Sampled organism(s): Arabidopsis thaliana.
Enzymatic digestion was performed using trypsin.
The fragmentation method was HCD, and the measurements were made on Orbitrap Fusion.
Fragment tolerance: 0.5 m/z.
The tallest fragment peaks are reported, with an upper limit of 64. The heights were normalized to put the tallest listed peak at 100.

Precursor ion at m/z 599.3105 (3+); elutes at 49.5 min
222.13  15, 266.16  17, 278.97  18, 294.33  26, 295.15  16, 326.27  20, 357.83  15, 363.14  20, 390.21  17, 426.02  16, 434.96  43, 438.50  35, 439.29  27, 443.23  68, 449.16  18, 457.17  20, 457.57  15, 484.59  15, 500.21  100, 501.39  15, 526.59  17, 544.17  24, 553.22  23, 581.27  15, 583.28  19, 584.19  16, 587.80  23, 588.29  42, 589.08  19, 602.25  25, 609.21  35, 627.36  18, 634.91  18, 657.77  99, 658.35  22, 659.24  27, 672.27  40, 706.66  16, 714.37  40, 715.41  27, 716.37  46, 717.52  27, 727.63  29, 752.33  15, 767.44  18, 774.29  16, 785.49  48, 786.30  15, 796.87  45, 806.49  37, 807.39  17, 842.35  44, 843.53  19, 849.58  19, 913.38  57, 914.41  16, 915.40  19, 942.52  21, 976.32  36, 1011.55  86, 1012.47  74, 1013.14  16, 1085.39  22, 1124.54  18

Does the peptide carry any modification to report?
No reportable modification.

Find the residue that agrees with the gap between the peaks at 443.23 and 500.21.
Subtraction gives 56.98, which matches the residue mass of glycine (G) (57.02).

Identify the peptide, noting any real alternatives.
LADDEKIPSLDVGPNGR - 99%

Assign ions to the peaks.
443.23 y4
222.13 y4(2+)
500.21 y5
714.37 y7
357.83 y7(2+)
1011.55 y10
1124.54 y11
806.49 y15(2+)
842.35 y16(2+)
544.17 b5
672.27 b6
785.49 b7
767.44 b7-H2O
501.39 y5 isotope
786.30 b7 isotope